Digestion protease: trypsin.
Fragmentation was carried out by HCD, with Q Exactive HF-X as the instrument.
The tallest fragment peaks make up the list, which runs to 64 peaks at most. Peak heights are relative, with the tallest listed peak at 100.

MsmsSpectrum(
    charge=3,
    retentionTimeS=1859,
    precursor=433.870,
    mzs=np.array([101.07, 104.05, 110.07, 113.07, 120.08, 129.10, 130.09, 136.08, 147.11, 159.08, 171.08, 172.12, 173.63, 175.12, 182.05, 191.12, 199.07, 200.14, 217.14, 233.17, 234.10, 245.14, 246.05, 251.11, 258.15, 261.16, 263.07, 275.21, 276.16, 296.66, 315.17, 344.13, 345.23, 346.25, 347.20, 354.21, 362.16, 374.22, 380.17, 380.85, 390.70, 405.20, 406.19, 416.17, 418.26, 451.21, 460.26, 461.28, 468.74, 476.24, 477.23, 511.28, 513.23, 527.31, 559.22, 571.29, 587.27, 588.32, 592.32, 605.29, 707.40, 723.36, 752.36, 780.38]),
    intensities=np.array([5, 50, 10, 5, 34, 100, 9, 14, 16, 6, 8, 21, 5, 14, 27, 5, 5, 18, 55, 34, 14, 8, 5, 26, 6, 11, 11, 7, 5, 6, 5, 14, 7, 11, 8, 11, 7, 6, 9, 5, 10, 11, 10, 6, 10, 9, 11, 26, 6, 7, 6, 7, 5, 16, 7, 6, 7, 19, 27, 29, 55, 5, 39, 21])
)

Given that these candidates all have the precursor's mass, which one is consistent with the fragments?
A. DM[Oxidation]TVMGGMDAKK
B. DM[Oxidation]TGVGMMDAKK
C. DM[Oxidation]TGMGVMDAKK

Option B. A count of matched b and y ions gives 9 for A, 12 for B and 9 for C.

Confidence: firm, 99%
Peak labels: 129.10 y1-H2O, 104.05 imm(M), 592.32 y5, 461.28 y4, 780.38 y7, 147.11 y1, 263.07 b2, 346.25 y3, 390.70 y7++, 130.09 y1-NH3, 275.21 y2, 559.22 b6-H2O, 296.66 y5++, 468.74 y9++, 258.15 int. TGV, 199.07 b2-CH4SO, 513.23 b6-CH4SO, 173.63 y3++, 315.17 int. DAK, 723.36 y6